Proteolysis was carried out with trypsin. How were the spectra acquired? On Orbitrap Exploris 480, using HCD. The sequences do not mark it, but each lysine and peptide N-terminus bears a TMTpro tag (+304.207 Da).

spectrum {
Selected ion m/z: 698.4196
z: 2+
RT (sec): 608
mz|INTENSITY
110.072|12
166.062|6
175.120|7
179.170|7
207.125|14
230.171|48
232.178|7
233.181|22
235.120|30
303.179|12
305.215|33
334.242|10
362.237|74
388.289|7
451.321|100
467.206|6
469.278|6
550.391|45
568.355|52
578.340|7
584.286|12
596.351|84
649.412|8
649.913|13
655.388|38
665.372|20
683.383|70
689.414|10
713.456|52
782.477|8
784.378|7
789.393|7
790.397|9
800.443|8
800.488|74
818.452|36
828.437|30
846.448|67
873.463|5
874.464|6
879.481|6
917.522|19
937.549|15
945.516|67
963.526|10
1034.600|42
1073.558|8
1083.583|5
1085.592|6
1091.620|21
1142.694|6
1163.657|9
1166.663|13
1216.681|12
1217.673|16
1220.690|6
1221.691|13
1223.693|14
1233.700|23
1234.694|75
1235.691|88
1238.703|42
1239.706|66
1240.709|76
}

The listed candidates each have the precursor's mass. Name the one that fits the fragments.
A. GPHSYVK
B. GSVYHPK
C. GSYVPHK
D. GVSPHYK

The answer is A.

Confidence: confident
Interpreted peaks: 451.32 -> y1, 550.39 -> y2, 713.46 -> y3, 800.49 -> y4, 937.55 -> y5, 469.28 -> y5²⁺, 1034.60 -> y6, 362.24 -> b1, 596.35 -> b3, 683.38 -> b4, 846.45 -> b5, 945.52 -> b6, 782.48 -> y4-H2O, 578.34 -> b3-H2O, 665.37 -> b4-H2O, 828.44 -> b5-H2O, 334.24 -> a1, 568.36 -> a3, 655.39 -> a4, 818.45 -> a5, 917.52 -> a6, 689.41 -> precursor-H2O²⁺, 207.13 -> PH-CO internal, 235.12 -> PH internal, 584.29 -> PHSYV internal, 110.07 -> immonium H, 305.22 -> cleaved tag